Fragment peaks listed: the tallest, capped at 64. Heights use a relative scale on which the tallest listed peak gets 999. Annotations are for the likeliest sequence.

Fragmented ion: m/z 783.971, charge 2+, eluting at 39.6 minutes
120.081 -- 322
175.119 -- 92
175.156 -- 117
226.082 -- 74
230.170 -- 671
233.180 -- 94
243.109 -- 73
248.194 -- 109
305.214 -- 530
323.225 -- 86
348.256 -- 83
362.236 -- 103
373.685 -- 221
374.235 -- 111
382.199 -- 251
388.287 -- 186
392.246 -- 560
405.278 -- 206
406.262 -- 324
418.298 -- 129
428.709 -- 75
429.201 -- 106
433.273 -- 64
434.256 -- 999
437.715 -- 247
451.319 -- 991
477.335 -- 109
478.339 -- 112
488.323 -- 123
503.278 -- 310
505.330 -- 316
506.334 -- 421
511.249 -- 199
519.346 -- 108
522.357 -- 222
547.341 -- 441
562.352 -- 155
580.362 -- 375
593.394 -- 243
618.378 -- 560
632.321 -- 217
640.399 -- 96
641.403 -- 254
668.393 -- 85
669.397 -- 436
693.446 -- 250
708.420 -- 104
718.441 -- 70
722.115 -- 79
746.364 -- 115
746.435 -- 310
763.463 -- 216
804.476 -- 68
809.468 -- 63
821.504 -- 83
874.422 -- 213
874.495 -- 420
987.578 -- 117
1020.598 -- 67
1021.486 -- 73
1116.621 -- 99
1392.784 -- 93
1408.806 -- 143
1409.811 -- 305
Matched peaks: 451.319 (y1); 580.362 (y2); 693.446 (y3); 821.504 (y4); 1020.598 (y7); 434.256 (b1); 547.341 (b2); 618.378 (b3); 746.435 (b5); 874.495 (b6); 987.578 (b7); 1116.621 (b8); 562.352 (y2-H2O); 804.476 (y4-NH3); 406.262 (a1); 519.346 (a2); 718.441 (a5); 305.214 (whole tag)
Assignment: (tmtpro)-ELAAGQIEK(tmtpro)
Estimated probability: 0.99
Modifications: a TMTpro tag on the N-terminus and a TMTpro tag on K9
Monoisotopic mass: 1565.9274 Da
Explained intensity: 41%
Backbone bonds with an ion: 7 of 8
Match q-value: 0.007
Protein match: RB binding protein 6, ubiquitin ligase (Rbbp6, A0ABK0LEQ4)
Observed mass: 1565.927 Da
Stretches of unproven order: A4-G5

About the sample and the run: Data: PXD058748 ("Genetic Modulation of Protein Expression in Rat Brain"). The sample was sourced from Rattus norvegicus. Experimental condition: material: whole brain. Cleaved with trypsin. Instrument: Orbitrap Fusion, HCD.